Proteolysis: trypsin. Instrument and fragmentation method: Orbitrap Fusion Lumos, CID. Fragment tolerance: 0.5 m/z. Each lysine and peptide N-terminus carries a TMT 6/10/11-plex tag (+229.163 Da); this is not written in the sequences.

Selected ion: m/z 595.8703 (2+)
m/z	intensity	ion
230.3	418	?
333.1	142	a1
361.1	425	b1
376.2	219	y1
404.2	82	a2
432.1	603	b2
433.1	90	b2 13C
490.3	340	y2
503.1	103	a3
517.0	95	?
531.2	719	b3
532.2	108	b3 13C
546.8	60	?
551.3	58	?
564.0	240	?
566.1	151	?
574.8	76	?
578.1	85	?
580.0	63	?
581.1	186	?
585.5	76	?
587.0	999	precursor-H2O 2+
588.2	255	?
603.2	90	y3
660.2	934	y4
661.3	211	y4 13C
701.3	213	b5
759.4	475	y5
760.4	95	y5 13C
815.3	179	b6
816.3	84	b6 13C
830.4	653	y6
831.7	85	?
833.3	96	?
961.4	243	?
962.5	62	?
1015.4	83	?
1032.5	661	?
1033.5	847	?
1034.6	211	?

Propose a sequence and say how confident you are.
1. MAVGLNK (99%)

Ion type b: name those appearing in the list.
b1, b2, b3, b5 and b6.

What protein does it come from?
Large ribosomal subunit protein eL36 (RPL36, Q9Y3U8), residues 7 to 13.

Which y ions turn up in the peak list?
y1, y2, y3, y4, y5 and y6.